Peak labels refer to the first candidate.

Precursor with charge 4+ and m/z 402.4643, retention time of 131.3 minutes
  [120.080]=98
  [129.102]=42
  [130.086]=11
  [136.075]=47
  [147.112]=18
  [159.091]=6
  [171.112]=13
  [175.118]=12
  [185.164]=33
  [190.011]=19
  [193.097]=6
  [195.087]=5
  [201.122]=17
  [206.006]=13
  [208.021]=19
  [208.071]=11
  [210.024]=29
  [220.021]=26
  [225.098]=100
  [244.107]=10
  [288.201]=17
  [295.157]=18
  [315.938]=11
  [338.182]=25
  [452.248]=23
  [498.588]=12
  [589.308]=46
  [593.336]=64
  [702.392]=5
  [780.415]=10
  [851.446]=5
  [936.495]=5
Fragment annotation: 147.112 is y1 +K; 452.248 is y4 +GTF; 589.308 is y5 +H; 295.157 is y5^2; 702.392 is y6 +I; 936.495 is y8 +SF; 498.588 is y13^3; 201.122 is b2 +IS; 338.182 is b3 +H; 129.102 is y1-H2O; 130.086 is y1-NH3; 171.112 is internal LG; 195.087 is internal HG; 225.098 is internal SH; 120.080 is Imm-F; 136.075 is Imm-Y
Proposed sequence: ISHLGYSFIHGTFK - 0.99
Modifications: none | Elemental formula: C77H111N19O19 | Monoisotopic mass: 1605.8304 Da | Precursor mass error: -1.4 ppm | Cleavages seen: 8 of 13 | Precursor neutral mass: 1605.828 Da | Order not fixed by the main ion series: L4-Y6, S7-F8, G11-F13

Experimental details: Sampled organism(s): Pseudomonas putida KT2440. Sample details: strain: PaW85 (KT2440 isogenic); material: whole cells; genotype: rluA deletion; medium: M9 glucose + casamino acids; time: mid-log phase. Digested with trypsin. Measured on LTQ Orbitrap XL.